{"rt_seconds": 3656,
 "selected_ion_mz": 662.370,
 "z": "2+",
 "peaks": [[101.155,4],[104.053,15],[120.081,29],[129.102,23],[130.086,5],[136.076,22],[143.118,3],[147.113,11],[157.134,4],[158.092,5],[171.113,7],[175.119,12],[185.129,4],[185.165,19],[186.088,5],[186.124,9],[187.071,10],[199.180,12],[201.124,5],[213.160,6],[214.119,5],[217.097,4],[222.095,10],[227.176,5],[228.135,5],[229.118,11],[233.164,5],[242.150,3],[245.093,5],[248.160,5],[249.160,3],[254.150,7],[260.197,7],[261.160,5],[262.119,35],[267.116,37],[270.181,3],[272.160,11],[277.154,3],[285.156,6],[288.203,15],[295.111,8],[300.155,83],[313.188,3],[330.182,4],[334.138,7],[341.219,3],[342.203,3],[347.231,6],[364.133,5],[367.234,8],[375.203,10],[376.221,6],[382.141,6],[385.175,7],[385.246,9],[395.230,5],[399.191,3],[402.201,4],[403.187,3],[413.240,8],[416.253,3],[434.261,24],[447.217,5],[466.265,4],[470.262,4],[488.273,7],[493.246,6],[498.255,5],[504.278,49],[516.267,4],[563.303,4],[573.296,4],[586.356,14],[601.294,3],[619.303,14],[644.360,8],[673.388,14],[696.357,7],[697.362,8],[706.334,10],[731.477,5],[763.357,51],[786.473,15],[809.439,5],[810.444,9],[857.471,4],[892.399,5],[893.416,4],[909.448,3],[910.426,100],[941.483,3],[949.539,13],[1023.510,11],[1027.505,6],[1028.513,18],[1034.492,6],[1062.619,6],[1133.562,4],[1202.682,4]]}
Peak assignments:
ion	m/z
y(1)+ +K	147.113
y(3)+ +TQ	376.221
y(5)+ +PL	586.356
y(6)+ +S	673.388
y(7)+ +L	786.473
y(8)+ +Y	949.539
y(9)+ +L	1062.619
b(2)+ +FN	262.119
b(3)+ +L	375.203
y(1)-H2O+	129.102
y(1)-NH3+	130.086
y(8)-H2O++	466.265
b(2)-NH3+	245.093
immonium F	120.081
immonium Y	136.076
Possible sequences:
1. FNLYLSPLTQK, probability 98%
PTMs: none
Elemental formula: C63H98N14O17
Bond coverage: 7 of 10
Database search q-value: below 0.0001
Measured neutral mass: 1322.725 Da

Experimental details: Organism: Maribacter sp. MAR_2009_72. Sample details: strain: MAR_2009_72 (DSM 29384); material: cells; medium: HaHa_100V with 0.3 g/L casamino acids; treatment: galactose; dose: 2 g/L; time: harvest at OD600 0.25. Protease: trypsin. Instrument: Q Exactive HF, HCD.